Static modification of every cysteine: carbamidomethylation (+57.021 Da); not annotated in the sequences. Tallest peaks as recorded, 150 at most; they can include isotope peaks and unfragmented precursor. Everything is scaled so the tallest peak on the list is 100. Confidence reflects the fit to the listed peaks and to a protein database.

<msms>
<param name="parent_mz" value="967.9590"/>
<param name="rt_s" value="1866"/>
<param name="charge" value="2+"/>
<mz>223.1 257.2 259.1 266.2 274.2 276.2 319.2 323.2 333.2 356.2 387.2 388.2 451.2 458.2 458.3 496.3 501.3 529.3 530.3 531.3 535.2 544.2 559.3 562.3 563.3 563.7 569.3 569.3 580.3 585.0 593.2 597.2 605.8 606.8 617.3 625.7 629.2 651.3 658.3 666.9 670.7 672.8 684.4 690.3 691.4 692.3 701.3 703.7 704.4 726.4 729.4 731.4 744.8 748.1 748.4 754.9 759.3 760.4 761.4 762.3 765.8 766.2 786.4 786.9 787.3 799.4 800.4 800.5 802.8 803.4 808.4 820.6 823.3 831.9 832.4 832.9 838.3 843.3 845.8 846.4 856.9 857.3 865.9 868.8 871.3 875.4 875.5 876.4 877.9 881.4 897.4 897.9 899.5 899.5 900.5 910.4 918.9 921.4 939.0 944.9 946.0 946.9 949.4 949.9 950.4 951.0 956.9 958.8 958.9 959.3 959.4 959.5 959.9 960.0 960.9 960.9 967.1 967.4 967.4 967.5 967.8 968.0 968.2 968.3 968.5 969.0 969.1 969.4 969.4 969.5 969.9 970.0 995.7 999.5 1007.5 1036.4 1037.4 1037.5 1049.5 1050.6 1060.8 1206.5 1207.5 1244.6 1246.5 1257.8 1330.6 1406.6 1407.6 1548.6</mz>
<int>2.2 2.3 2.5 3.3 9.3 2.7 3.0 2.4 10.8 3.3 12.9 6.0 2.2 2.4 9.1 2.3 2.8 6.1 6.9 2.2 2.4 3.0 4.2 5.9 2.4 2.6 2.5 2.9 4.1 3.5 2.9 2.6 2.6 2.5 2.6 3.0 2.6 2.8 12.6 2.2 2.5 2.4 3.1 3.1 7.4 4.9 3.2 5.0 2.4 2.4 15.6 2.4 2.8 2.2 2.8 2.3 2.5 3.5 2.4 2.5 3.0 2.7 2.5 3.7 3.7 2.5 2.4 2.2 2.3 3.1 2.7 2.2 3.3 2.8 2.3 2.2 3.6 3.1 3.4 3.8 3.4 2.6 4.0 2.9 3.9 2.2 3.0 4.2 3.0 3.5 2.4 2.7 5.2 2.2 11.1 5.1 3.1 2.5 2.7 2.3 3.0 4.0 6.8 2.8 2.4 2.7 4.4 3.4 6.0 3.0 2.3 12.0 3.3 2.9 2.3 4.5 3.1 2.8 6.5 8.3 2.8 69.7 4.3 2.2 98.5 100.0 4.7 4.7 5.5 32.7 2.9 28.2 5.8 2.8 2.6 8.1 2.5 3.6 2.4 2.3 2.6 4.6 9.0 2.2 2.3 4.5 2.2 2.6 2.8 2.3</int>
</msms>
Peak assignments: b2 (274.2) | y2 (333.2) | b3 (387.2) | b4 (458.3) | a5 (501.3) | b5 (529.3) | y4 (562.3) | y4 13C (563.3) | b6 (658.3) | y5 (691.4) | y12(2+) (703.7) | b7 (729.4) | b8 (786.4) | y6-17 (803.4) | b9 (899.5) | y7 (949.4) | precursor-18(2+) (959.5) | y8 (1036.4) | y8 13C (1037.4) | y10 (1206.5) | b12 (1244.6) | y12 (1406.6) | y12 13C (1407.6) | y14 (1548.6)
Best candidate: CLIAAEAGLSEEETQKW
Estimated probability: 99%
Alternative assignments: -
Modifications: only the fixed ones; Calculated mass: 1933.9091 Da; Share of listed intensity explained: 18%; Cleavages seen: 12 of 16; Precursor neutral mass: 1933.903 Da

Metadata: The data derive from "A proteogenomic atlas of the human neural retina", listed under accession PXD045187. Sample species: Homo sapiens. Experimental condition: material: neural retina; clinical group: healthy (no visual impairment). The proteins were cleaved with chymotrypsin. The mass spectrometer was timsTOF Pro 2. Fragment m/z values are accurate only to about 0.5.